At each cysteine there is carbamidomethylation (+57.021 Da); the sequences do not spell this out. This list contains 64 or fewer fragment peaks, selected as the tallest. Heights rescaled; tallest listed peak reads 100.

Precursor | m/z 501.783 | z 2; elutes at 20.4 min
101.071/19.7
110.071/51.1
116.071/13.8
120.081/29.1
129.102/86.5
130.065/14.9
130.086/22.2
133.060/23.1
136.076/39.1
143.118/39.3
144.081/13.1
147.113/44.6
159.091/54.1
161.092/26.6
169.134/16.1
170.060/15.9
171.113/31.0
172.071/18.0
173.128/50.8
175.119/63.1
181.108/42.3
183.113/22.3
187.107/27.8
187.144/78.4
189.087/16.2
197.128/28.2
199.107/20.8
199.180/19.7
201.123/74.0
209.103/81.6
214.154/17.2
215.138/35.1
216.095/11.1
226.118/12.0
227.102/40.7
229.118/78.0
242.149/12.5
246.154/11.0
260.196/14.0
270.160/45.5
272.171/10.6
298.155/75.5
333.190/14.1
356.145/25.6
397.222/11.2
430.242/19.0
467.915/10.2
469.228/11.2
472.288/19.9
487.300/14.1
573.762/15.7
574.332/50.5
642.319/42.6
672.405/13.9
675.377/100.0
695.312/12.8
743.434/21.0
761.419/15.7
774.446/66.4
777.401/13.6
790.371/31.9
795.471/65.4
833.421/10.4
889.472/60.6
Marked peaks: 175.119: y1 +R | 246.154: y2 +A | 487.300: y4 +QI | 574.332: y5 +S | 675.377: y6 +T | 774.446: y7 +V | 889.472: y8 +D | 229.118: b2 +ID | 201.123: a2 | 101.071: Q immonium
Best hit: IDVTSQIAR [confident, 99%]
Calculated mass: 1001.5506 Da | Matched intensity: 26% | Measured neutral mass: 1001.551 Da | Order taken from the database: Q6-I7

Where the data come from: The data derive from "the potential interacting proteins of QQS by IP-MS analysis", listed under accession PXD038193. In terms of species, the sample is from Arabidopsis thaliana. Peptides were produced with trypsin as the protease. The peptide ions were fragmented by HCD; the mass spectrometer was LTQ.